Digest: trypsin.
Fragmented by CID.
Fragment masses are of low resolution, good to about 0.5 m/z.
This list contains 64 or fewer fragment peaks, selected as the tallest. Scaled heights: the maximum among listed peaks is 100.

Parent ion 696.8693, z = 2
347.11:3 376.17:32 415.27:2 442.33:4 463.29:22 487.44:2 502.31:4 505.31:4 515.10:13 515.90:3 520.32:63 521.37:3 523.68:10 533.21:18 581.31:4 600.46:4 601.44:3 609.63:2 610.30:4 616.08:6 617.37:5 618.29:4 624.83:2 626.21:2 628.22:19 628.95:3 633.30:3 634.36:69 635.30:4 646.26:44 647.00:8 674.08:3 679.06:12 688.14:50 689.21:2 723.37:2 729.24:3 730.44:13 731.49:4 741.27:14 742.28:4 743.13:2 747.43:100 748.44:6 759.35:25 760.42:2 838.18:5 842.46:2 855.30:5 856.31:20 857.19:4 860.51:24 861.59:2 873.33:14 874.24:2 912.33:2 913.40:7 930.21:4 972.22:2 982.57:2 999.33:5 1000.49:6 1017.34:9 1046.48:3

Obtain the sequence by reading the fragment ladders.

With a charge of 2+, the precursor at m/z 696.8693 amounts to 1391.724 Da as a neutral molecule.

With water plus a proton (19.018) as the starting point, the y ladder from the C-terminus reads:
y1 376.17: +357.15 = K(+229.16)
y2 463.29: +87.12 = S
y3 520.32: +57.03 = G
y4 634.36: +114.04 = N
y5 747.43: +113.07 = L/I
y6 860.51: +113.08 = L/I
Whole peptide (MH+) minus the last y ion: 532.22 = a gap (residues unknown)

The b series is read from the N-terminus and starts from a proton (1.007):
b? 347.11: +346.10 = maybe C(+57.02) + W; order not shown
b? 533.21: +186.10 = W
b? 646.26: +113.05 = L/I
b? 759.35: +113.09 = L/I
b? 873.33: +113.98 = N
b? 1017.34: +144.01 = maybe G + S; order not shown
From the final b ion to the full peptide (MH+, water subtracted): 357.38 = K(+229.16)

Combined: (346.10 Da)WLLNGSK[TMT6plex]. These steps give only the mass of each gap. Leu and Ile weigh the same, so both are written L.

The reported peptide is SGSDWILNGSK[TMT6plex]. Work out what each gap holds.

346.10 = SGSD (calculated 346.112)
Peptide mass: 1391.725 Da (calculated).

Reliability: 0.99
Fragment assignments: b(4) (347.11), y(1) (376.17), y(2) (463.29), y(3)-H2O (502.31), y(3) (520.32), y(3) iso1 (521.37), y(7)++ (523.68), b(5) (533.21), y(8)++ (581.31), y(4)-NH3 (617.37), y(9)++ (624.83), b(6)-H2O (628.22), y(4) (634.36), y(4) iso1 (635.30), b(6) (646.26), p-H2O++ (688.14), y(5)-NH3 (730.44), y(5)-NH3 iso1 (731.49), b(7)-H2O (741.27), b(7)-H2O iso1 (742.28), y(5) (747.43), y(5) iso1 (748.44), b(7) (759.35), b(7) iso1 (760.42), y(6)-H2O (842.46), b(8)-H2O (855.30), b(8)-NH3 (856.31), b(8)-NH3 iso1 (857.19), y(6) (860.51), y(6) iso1 (861.59), b(8) (873.33), b(8) iso1 (874.24), b(9)-H2O (912.33), b(9)-NH3 (913.40), b(10)-NH3 (1000.49), b(10) (1017.34)